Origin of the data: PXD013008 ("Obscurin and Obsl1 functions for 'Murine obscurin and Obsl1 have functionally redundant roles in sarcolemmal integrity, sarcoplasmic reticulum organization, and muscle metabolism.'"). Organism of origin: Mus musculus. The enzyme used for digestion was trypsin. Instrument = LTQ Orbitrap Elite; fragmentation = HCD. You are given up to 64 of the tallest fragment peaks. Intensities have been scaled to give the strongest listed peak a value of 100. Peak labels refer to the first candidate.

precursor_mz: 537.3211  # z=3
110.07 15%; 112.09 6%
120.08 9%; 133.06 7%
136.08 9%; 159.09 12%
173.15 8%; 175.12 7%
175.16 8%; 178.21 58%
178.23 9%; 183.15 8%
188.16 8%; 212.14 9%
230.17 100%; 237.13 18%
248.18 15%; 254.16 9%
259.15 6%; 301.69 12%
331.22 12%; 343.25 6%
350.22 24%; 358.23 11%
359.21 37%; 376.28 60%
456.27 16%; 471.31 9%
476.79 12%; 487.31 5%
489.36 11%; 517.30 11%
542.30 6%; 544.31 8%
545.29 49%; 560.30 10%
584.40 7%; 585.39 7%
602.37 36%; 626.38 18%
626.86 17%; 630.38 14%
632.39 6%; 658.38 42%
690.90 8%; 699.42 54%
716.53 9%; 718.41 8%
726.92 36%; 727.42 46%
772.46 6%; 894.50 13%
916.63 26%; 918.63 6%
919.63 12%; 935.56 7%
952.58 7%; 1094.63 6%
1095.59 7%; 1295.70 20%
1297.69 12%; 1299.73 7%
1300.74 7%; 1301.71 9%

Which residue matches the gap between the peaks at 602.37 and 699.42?
Here the gap is 97.05, a match for proline (P) with its residue mass of 97.05.

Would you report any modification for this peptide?
Yes. Modification list: a TMT 6/10/11-plex tag on the N-terminus and a TMT 6/10/11-plex tag on K9.

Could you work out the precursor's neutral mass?
Neutral mass: 1608.941 Da; formula: (m/z − 1.00728) × 3.

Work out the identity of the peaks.
230.17 cleaved tag, 376.28 y1, 699.42 y4, 545.29 b2, 658.38 b3, 359.21 b1, 602.37 y3, 350.22 y4^2, 626.38 y8^2, 456.27 b5^2, 630.38 a3, 894.50 b5-NH3, 301.69 y3^2, 159.09 immonium W, 331.22 a1, 476.79 y6^2, 517.30 a2, 254.16 internal-PR, 952.58 y6, 935.56 y6-NH3, 112.09 immonium R-NH3, 487.31 y2-H2O

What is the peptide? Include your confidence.
(tmt)-EWIPRPPEK(tmt)
Match confidence: 99%

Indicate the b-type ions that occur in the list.
b1, b2, b3 and b5.